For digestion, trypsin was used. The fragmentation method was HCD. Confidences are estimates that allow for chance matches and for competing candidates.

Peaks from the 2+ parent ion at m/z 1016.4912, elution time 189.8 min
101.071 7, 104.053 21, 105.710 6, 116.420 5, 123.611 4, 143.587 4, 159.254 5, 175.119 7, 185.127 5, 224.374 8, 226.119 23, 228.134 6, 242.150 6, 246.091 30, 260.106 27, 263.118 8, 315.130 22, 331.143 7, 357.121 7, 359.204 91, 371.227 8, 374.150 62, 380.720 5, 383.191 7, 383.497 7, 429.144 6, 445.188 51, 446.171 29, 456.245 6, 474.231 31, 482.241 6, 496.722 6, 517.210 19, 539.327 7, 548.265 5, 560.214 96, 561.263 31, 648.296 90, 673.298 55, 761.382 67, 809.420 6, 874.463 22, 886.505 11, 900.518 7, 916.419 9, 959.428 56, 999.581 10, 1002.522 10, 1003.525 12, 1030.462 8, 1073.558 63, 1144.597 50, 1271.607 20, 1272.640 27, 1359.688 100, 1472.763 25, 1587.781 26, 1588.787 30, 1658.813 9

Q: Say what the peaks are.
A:
101.071	imm Q
104.053	imm M
175.119	y1
242.150	internal QI
246.091	b2
260.106	internal MQ
315.130	internal QAD
331.143	internal MQA
357.121	b3-NH3
359.204	y3
374.150	b3
445.188	b4
446.171	internal MQAD
474.231	y4
560.214	b5
561.263	y5
648.296	y6
673.298	b6
761.382	y7
874.463	y8
959.428	b9
1002.522	y9
1003.525	y9 M+1
1030.462	b10
1073.558	y10
1144.597	y11
1271.607	b12
1359.688	y13
1472.763	y14

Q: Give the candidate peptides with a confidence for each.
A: [Carbamyl]-AMQADISQAAQILSSDPSR
Assignment confidence: 0.99

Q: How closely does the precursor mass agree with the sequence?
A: The theoretical value, m/z 1016.4918, yields a relative error of -0.6 ppm.

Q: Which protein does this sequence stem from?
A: Lamina-associated polypeptide 2, isoform alpha (TMPO, P42166), residues 592 to 610.

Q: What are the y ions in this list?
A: y1, y3, y4, y5, y6, y7, y8, y9, y10, y11, y13 and y14.

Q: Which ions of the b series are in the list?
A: b2, b3, b4, b5, b6, b9, b10 and b12.